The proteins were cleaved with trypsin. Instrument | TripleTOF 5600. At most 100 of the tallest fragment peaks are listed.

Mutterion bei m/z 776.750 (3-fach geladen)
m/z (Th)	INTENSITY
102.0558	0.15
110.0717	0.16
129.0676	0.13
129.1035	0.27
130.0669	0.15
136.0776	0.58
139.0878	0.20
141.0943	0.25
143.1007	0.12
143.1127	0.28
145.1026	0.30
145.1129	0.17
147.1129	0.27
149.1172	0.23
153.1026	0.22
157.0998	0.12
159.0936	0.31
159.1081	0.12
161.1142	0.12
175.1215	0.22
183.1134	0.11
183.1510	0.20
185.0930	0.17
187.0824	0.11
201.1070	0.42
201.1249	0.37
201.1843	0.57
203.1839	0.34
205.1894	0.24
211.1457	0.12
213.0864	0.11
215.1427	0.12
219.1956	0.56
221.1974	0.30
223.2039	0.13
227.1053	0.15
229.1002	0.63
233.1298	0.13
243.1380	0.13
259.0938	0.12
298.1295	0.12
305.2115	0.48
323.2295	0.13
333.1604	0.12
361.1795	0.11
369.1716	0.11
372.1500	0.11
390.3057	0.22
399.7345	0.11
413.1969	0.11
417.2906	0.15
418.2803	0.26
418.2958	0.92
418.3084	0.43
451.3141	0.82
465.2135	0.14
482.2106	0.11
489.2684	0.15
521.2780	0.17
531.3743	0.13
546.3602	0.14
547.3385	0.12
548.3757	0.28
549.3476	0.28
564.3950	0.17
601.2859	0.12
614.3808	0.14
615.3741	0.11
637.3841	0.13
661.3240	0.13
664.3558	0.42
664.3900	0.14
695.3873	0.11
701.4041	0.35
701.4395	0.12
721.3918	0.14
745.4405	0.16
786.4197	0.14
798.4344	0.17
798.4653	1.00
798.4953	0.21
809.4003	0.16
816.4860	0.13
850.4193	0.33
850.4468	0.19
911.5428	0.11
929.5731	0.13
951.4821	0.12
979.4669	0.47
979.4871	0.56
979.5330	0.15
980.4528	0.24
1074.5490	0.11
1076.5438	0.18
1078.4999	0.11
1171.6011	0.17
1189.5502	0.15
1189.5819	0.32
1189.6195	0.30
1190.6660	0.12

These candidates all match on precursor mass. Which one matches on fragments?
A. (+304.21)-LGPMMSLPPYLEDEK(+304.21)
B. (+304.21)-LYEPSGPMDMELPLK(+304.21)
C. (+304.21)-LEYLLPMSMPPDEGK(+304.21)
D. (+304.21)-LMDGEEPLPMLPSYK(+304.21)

D

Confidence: 99%
Peak annotations:
102.0558	Imm-E
136.0776	Imm-Y
305.2115	cleaved tag
390.3057	a1
399.7345	y4^2
418.2958	b1
451.3141	y1
549.3476	b2
614.3808	y2
664.3558	b3
701.4041	y3
721.3918	b4
798.4653	y4
850.4193	b5
911.5428	y5
979.4669	b6
1076.5438	b7
1171.6011	b8-H2O
1189.6195	b8